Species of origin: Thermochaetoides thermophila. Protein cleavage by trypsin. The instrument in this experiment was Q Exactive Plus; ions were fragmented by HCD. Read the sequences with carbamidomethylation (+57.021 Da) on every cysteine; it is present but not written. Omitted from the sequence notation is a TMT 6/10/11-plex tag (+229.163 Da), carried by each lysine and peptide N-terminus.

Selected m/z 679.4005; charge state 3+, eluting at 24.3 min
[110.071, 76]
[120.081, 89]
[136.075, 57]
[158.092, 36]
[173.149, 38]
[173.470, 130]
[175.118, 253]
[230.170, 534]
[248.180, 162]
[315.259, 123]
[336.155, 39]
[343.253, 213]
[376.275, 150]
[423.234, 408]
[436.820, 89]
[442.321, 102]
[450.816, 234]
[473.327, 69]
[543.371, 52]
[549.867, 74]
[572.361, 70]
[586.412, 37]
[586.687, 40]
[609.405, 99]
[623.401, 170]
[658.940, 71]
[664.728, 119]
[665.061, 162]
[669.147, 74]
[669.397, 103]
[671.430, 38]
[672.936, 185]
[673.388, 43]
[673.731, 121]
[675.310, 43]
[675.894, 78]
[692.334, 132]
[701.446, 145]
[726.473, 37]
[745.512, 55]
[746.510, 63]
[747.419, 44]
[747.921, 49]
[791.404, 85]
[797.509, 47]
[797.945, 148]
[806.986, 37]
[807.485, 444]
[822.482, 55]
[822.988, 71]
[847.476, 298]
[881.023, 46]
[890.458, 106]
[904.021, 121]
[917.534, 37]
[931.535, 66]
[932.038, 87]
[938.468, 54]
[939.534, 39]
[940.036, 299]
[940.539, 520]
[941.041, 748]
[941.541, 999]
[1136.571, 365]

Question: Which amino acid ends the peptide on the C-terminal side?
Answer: Arginine (R)

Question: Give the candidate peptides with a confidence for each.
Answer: IVTKPTFVGPDFTR, probability 99%

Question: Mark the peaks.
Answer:
ion	m/z
Imm-F	120.081
y1-NH3	158.092
y1	175.118
cleaved tag	230.170
a1	315.259
b1	343.253
y3	423.234
b2	442.321
b4 2+	450.816
b3	543.371
b6 2+	549.867
b7 2+	623.401
b8 2+	672.936
precursor-NH3 3+	673.731
y6-NH3	675.310
y6	692.334
b9 2+	701.446
y11 2+	747.419
y11 2+ 13C	747.921
y7	791.404
y12 2+	797.945
b11 2+	807.485
y13 2+	847.476
b12 2+	881.023
b13 2+	931.535
b13 2+ 13C	932.038
y8	938.468
y10	1136.571

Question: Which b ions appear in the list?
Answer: b1, b2, b3, b4, b6, b7, b8, b9, b11, b12 and b13.

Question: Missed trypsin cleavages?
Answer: No missed sites.